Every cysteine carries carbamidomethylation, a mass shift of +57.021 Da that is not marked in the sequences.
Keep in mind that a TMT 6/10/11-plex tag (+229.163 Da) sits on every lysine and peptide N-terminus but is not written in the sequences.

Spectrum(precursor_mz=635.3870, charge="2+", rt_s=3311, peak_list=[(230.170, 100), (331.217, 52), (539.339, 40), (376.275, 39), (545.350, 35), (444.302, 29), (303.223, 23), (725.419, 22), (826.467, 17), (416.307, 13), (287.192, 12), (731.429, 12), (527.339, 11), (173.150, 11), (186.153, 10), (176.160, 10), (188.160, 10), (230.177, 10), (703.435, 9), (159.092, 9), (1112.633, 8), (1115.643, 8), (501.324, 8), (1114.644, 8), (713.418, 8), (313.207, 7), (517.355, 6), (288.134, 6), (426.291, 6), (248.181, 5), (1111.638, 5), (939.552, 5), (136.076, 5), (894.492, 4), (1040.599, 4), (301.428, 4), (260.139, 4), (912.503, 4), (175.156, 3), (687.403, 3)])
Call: TITAFMK
Estimated confidence: low
Not ruled out: -
Matched peaks: 230.17 (intact tag) | 331.22 (b(1)+) | 376.28 (y(1)+) | 545.35 (b(3)+) | 444.30 (b(2)+) | 303.22 (a(1)+) | 725.42 (y(4)+) | 826.47 (y(5)+) | 416.31 (a(2)+) | 527.34 (b(3)-H2O+) | 517.36 (a(3)+) | 426.29 (b(2)-H2O+) | 939.55 (y(6)+) | 894.49 (b(6)+)

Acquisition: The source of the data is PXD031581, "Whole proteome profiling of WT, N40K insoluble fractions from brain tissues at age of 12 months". Sample from Mus musculus. Proteins were subjected to digestion with trypsin. These are HCD spectra acquired on Q Exactive HF.